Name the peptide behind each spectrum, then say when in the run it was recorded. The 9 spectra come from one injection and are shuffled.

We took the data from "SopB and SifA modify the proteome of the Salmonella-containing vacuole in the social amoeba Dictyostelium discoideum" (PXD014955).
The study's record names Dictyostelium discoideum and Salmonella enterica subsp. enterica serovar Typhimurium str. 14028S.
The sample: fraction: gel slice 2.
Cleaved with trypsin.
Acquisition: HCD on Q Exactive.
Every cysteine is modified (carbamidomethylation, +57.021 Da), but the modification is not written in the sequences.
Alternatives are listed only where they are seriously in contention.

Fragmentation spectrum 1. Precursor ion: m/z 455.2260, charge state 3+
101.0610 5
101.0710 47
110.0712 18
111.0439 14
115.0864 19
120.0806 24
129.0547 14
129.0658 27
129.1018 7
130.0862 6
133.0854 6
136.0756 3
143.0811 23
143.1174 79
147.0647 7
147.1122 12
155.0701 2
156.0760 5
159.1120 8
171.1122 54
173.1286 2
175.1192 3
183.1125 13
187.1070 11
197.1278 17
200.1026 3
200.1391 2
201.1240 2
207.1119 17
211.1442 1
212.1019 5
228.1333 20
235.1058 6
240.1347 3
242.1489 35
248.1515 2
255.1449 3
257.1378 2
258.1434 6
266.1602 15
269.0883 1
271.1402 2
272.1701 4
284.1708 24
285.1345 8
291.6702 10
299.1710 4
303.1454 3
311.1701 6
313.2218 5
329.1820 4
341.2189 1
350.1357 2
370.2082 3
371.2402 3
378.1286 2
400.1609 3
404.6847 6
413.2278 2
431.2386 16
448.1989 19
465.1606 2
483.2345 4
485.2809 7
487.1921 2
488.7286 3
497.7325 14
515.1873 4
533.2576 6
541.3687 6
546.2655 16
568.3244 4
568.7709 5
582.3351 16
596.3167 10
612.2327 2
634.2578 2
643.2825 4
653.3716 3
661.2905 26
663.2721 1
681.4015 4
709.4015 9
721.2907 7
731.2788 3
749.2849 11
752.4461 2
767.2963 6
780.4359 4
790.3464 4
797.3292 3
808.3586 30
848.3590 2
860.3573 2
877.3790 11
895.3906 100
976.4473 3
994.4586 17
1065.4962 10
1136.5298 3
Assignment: GAVAAVSFDDFHK
Estimated confidence: 0.99
Lower-ranked matches: -
Annotated peaks: 101.0710 = a2, 110.0712 = imm. H, 115.0864 = int AA-CO, 120.0806 = imm. F, 129.0658 = b2, 129.1018 = y1-H2O, 130.0862 = y1-NH3, 143.0811 = int AA, 143.1174 = int AV-CO, 147.1122 = y1, 159.1120 = int VS-CO, 171.1122 = int AV, 187.1070 = int VS, 200.1391 = a3, 207.1119 = int SF-CO, 228.1333 = b3, 235.1058 = int SF, 240.1347 = int AVS-H2O, 242.1489 = int AVA, 257.1378 = int FH-CO, 258.1434 = int AVS, 266.1602 = y2-H2O, 284.1708 = y2, 285.1345 = int FH, 299.1710 = b4, 329.1820 = int AAVS, 341.2189 = int VAAV, 350.1357 = int SFD, 370.2082 = b5, 378.1286 = int FDD, 400.1609 = int DFH, 404.6847 = y6++, 413.2278 = y3-H2O, 431.2386 = y3, 448.1989 = y7++, 465.1606 = int SFDD, 488.7286 = y8-H2O++, 497.7325 = y8++, 515.1873 = int DDFH, 546.2655 = y4, 568.7709 = y10++, 643.2825 = y5-H2O, 661.2905 = y5, 790.3464 = y6-H2O, 808.3586 = y6, 877.3790 = y7-H2O, 895.3906 = y7, 976.4473 = y8-H2O, 994.4586 = y8, 1065.4962 = y9, 1136.5298 = y10
Eluted at 12.2 min

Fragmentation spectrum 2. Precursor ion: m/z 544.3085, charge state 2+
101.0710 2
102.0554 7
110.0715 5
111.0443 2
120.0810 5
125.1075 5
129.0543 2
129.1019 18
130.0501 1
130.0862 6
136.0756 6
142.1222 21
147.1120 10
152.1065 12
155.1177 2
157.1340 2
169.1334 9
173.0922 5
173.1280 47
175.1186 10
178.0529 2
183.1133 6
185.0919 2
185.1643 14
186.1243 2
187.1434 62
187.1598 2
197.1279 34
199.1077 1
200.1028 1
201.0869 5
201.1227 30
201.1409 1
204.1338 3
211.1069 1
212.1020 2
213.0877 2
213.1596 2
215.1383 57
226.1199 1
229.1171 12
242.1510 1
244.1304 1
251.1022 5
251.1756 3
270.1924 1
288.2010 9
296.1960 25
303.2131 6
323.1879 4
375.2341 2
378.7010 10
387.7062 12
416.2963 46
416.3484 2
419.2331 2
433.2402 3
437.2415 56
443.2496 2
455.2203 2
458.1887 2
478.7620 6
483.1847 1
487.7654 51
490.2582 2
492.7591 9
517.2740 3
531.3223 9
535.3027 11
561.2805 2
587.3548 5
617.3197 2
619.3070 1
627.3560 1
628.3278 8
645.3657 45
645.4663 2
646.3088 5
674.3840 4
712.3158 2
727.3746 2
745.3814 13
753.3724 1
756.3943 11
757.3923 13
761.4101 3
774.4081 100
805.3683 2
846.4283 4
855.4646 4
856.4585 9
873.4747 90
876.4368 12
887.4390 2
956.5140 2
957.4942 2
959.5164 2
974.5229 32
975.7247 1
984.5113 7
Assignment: LTVENDLRK
Estimated confidence: 0.99
Lower-ranked matches: -
Annotated peaks: 102.0554 = imm. E, 129.1019 = y1-H2O, 130.0862 = y1-NH3, 147.1120 = y1, 173.1280 = int TV-CO, 183.1133 = int TV-H2O, 187.1434 = a2, 197.1279 = b2-H2O, 201.1227 = int TV, 211.1069 = int VE-H2O, 215.1383 = b2, 229.1171 = int VE, 270.1924 = int LR, 296.1960 = b3-H2O, 303.2131 = y2, 323.1879 = y5++, 378.7010 = y6-H2O++, 387.7062 = y6++, 416.2963 = y3, 437.2415 = y7++, 443.2496 = b4, 458.1887 = int VEND, 478.7620 = y8-H2O++, 487.7654 = y8++, 531.3223 = y4, 535.3027 = p-H2O++, 627.3560 = y5-H2O, 645.3657 = y5, 756.3943 = y6-H2O, 774.4081 = y6, 855.4646 = y7-H2O, 873.4747 = y7, 956.5140 = y8-H2O, 957.4942 = y8-NH3, 974.5229 = y8
Eluted at 6.6 min

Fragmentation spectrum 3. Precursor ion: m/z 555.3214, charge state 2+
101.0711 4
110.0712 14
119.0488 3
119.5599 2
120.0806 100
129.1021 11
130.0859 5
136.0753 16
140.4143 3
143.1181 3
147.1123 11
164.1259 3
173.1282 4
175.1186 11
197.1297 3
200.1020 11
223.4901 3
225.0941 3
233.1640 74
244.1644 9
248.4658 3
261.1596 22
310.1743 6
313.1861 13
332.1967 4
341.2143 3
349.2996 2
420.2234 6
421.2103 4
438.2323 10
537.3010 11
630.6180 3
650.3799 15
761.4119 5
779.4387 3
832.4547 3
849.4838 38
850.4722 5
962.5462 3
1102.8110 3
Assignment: FLAQLVQYK
Estimated confidence: 0.99
Lower-ranked matches: -
Annotated peaks: 101.0711 = imm. Q, 120.0806 = imm. F, 129.1021 = y1-H2O, 130.0859 = y1-NH3, 136.0753 = imm. Y, 147.1123 = y1, 200.1020 = int AQ, 233.1640 = a2, 261.1596 = b2, 310.1743 = y2, 313.1861 = int LAQ, 332.1967 = b3, 341.2143 = int QLV, 420.2234 = y3-H2O, 421.2103 = y3-NH3, 438.2323 = y3, 537.3010 = y4, 650.3799 = y5, 761.4119 = y6-NH3, 832.4547 = y7-NH3, 849.4838 = y7
Eluted at 14.6 min

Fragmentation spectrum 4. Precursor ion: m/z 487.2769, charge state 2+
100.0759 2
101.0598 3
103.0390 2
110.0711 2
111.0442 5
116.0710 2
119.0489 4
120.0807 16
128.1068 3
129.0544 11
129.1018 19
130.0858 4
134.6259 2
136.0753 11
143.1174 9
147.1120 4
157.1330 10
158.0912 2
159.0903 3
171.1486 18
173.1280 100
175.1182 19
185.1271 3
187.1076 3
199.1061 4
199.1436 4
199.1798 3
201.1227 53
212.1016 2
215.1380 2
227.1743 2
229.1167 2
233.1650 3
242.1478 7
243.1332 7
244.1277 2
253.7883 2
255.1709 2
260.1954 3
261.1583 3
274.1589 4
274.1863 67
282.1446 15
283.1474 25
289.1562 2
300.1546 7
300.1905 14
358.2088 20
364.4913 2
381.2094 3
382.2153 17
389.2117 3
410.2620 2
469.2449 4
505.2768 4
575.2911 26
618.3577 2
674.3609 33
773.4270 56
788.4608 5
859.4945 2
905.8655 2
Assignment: SIVVWDVR
Estimated confidence: 0.99
Lower-ranked matches: -
Annotated peaks: 158.0912 = y1-NH3, 159.0903 = imm. W, 171.1486 = int VV-CO, 173.1280 = a2, 175.1182 = y1, 199.1436 = int VV, 201.1227 = b2, 274.1863 = y2, 300.1905 = b3, 389.2117 = y3, 575.2911 = y4, 674.3609 = y5, 773.4270 = y6
Eluted at 14.7 min

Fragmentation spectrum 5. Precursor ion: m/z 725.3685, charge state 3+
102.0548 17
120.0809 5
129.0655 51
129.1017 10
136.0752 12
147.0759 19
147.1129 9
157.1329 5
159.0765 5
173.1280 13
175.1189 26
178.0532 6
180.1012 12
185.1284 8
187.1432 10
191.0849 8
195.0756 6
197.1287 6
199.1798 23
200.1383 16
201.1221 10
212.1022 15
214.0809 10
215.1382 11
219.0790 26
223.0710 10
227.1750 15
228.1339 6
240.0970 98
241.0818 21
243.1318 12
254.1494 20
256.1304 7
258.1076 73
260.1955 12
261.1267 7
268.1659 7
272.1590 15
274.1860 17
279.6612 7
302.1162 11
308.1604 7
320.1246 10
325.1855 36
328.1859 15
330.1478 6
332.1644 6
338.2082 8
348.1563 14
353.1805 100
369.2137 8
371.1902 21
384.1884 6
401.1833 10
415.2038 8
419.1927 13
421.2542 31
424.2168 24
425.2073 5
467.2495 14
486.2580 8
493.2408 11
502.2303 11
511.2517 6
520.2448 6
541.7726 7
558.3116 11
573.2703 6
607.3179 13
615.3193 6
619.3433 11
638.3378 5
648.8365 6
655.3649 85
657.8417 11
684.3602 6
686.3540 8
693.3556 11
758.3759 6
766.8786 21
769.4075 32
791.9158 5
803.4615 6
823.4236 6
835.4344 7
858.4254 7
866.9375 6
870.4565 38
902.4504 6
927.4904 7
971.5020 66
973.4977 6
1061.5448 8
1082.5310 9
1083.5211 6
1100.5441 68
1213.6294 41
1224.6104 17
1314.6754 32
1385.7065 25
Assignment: EQLASLM[Oxidation]ATLETTNPHFVR
Estimated confidence: 0.99
Lower-ranked matches: -
Annotated peaks: 102.0548 = a1, 120.0809 = imm. F, 157.1329 = int LA-CO, 159.0765 = int AS, 173.1280 = int SL-CO, 175.1189 = y1, 185.1284 = int LA, 187.1432 = int TL-CO, 191.0849 = int M[Oxidation]A-CO, 197.1287 = int TL-H2O, 201.1221 = int SL, 212.1022 = int NP, 215.1382 = int TL, 219.0790 = int M[Oxidation]A, 240.0970 = b2-H2O, 241.0818 = b2-NH3, 243.1318 = int LE, 254.1494 = int LAS-H2O, 258.1076 = b2, 261.1267 = int LM[Oxidation], 272.1590 = int LAS, 274.1860 = y2, 279.6612 = y4++, 302.1162 = int M[Oxidation]AT-H2O, 320.1246 = int M[Oxidation]AT, 328.1859 = y5++, 330.1478 = int SLM[Oxidation]-H2O, 332.1644 = int LM[Oxidation]A, 348.1563 = int SLM[Oxidation], 353.1805 = b3-H2O, 371.1902 = b3, 419.1927 = int ASLM[Oxidation], 421.2542 = y3, 424.2168 = b4-H2O, 486.2580 = y8++, 511.2517 = b5-H2O, 541.7726 = y9-H2O++, 558.3116 = y4, 607.3179 = y10++, 638.3378 = y5-NH3, 648.8365 = y11-H2O++, 655.3649 = y5, 657.8417 = y11++, 684.3602 = y12-H2O++, 693.3556 = y12++, 766.8786 = y13++, 769.4075 = y6, 823.4236 = y14++, 858.4254 = y15-NH3++, 866.9375 = y15++, 870.4565 = y7, 902.4504 = y16++, 971.5020 = y8, 1082.5310 = y9-H2O, 1083.5211 = y9-NH3, 1100.5441 = y9, 1213.6294 = y10, 1314.6754 = y11, 1385.7065 = y12
Eluted at 16.2 min

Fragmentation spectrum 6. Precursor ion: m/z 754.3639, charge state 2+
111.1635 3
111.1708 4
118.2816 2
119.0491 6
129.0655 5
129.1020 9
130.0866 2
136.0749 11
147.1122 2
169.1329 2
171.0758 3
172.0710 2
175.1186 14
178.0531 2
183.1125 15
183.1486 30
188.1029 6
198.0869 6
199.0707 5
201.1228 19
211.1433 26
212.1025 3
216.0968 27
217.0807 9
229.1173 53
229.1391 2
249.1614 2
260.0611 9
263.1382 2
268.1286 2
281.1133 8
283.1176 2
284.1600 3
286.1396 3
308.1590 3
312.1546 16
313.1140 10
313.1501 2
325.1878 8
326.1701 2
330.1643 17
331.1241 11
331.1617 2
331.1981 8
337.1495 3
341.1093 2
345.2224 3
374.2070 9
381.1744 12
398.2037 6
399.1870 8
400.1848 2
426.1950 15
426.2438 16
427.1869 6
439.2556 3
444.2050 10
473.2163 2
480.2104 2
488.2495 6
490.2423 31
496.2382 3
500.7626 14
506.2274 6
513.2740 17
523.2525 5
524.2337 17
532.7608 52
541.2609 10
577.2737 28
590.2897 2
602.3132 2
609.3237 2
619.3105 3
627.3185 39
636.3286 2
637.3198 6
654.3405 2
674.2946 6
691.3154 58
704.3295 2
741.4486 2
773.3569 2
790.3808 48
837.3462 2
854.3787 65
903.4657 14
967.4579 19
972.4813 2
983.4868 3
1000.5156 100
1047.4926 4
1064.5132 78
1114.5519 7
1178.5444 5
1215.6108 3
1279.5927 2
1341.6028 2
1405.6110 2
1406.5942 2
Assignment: IDTNPLYNSPAM[Oxidation]R
Estimated confidence: 0.99
Lower-ranked matches: -
Annotated peaks: 136.0749 = imm. Y, 175.1186 = y1, 183.1486 = int PL-CO, 188.1029 = int TN-CO, 198.0869 = int TN-H2O, 199.0707 = int DT-H2O, 201.1228 = a2, 211.1433 = int PL, 212.1025 = int NP, 216.0968 = int TN, 217.0807 = int DT, 229.1173 = b2, 312.1546 = b3-H2O, 313.1140 = int DTN-H2O, 313.1501 = int TNP, 325.1878 = int NPL, 330.1643 = b3, 331.1241 = int DTN, 374.2070 = int PLY, 426.1950 = b4-H2O, 426.2438 = y4-CH4SO, 444.2050 = b4, 473.2163 = y4-NH3, 488.2495 = int NPLY, 490.2423 = y4, 500.7626 = y9-CH4SO++, 513.2740 = y5-CH4SO, 523.2525 = b5-H2O, 524.2337 = b5-NH3, 532.7608 = y9++, 541.2609 = b5, 577.2737 = y5, 627.3185 = y6-CH4SO, 636.3286 = b6-H2O, 637.3198 = b6-NH3, 654.3405 = b6, 674.2946 = y6-NH3, 691.3154 = y6, 790.3808 = y7-CH4SO, 837.3462 = y7-NH3, 854.3787 = y7, 903.4657 = y8-CH4SO, 967.4579 = y8, 1000.5156 = y9-CH4SO, 1047.4926 = y9-NH3, 1064.5132 = y9, 1114.5519 = y10-CH4SO, 1215.6108 = y11-CH4SO, 1279.5927 = y11
Eluted at 11.3 min

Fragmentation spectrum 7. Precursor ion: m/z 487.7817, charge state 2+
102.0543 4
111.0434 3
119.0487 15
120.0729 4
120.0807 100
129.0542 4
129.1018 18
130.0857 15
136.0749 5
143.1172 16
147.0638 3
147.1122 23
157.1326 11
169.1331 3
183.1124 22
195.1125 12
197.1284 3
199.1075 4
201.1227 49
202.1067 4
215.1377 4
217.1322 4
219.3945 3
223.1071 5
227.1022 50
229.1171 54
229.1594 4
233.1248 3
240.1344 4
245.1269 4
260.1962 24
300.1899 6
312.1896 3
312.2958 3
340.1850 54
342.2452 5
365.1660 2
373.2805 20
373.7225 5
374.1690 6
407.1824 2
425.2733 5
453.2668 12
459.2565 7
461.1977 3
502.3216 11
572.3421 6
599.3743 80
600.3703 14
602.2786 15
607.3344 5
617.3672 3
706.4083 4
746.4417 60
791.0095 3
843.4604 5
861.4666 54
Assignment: IDFPEILK
Estimated confidence: 0.99
Lower-ranked matches: -
Annotated peaks: 102.0543 = imm. E, 120.0807 = imm. F, 129.1018 = y1-H2O, 130.0857 = y1-NH3, 147.1122 = y1, 199.1075 = int PE-CO, 201.1227 = a2, 217.1322 = int FP-CO, 227.1022 = int PE, 229.1171 = b2, 245.1269 = int FP, 260.1962 = y2, 300.1899 = y5++, 340.1850 = int PEI, 373.2805 = y3, 373.7225 = y6++, 374.1690 = int FPE, 453.2668 = int PEIL, 502.3216 = y4, 599.3743 = y5, 602.2786 = b5, 746.4417 = y6, 843.4604 = y7-H2O, 861.4666 = y7
Eluted at 17.3 min

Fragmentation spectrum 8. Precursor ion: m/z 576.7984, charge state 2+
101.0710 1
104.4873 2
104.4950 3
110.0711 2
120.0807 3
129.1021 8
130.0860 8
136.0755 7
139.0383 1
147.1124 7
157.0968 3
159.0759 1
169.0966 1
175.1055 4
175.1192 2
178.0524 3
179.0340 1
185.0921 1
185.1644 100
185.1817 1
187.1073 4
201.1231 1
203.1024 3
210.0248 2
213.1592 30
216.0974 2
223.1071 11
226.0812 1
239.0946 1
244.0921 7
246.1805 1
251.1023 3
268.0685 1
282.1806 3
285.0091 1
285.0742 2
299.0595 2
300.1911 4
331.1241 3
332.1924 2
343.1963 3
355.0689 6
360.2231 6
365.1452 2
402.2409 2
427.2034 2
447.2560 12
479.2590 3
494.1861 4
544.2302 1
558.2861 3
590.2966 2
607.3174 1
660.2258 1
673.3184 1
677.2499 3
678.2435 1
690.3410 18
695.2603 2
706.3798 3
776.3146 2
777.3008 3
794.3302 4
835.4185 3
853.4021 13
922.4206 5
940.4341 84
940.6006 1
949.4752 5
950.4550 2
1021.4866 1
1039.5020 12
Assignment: IVSYNESNVK
Estimated confidence: 0.99
Lower-ranked matches: -
Annotated peaks: 129.1021 = y1-H2O, 130.0860 = y1-NH3, 136.0755 = imm. Y, 147.1124 = y1, 169.0966 = int VS-H2O, 185.1644 = a2, 187.1073 = int VS, 213.1592 = b2, 216.0974 = int NE-CO, 223.1071 = int SY-CO, 226.0812 = int NE-H2O, 244.0921 = int NE, 246.1805 = y2, 251.1023 = int SY, 282.1806 = b3-H2O, 300.1911 = b3, 331.1241 = int NES, 343.1963 = y3-NH3, 360.2231 = y3, 365.1452 = int SYN, 427.2034 = y7++, 447.2560 = y4, 494.1861 = int SYNE, 558.2861 = y5-H2O, 673.3184 = y6-NH3, 690.3410 = y6, 853.4021 = y7, 922.4206 = y8-H2O, 940.4341 = y8, 1021.4866 = y9-H2O, 1039.5020 = y9
Eluted at 6.8 min

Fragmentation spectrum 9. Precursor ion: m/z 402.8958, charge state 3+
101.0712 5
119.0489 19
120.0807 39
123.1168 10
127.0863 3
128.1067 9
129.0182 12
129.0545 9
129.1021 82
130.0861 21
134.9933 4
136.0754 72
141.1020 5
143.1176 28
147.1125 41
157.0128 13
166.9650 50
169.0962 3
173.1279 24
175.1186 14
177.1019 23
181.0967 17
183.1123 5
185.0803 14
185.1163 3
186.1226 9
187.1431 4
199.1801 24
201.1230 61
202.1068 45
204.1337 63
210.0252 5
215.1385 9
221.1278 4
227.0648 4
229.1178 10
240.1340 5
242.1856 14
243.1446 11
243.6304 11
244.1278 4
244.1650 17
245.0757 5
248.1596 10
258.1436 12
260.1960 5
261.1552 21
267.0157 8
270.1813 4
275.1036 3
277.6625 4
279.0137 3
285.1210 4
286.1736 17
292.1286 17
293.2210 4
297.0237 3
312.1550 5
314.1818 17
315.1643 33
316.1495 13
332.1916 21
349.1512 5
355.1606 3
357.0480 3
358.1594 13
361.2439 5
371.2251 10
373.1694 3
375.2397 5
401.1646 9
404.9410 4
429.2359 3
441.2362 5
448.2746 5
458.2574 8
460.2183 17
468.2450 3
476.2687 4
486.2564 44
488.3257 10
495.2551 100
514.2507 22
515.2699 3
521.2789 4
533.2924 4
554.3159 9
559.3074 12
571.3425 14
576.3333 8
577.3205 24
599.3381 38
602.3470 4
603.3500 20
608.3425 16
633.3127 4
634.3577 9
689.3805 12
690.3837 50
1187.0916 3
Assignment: LKEDIIYQGK
Estimated confidence: 0.99
Lower-ranked matches: -
Annotated peaks: 101.0712 = imm. Q, 129.1021 = y1-H2O, 130.0861 = y1-NH3, 136.0754 = imm. Y, 147.1125 = y1, 186.1226 = y2-H2O, 204.1337 = y2, 242.1856 = b2, 243.6304 = b4++, 314.1818 = y3-H2O, 315.1643 = y3-NH3, 332.1916 = y3, 349.1512 = int YQG, 355.1606 = int KED-H2O, 358.1594 = int EDI, 371.2251 = b3, 373.1694 = int KED, 458.2574 = a4, 468.2450 = b4-H2O, 486.2564 = b4, 495.2551 = y4, 571.3425 = a5, 599.3381 = b5, 608.3425 = y5
Eluted at 8.2 min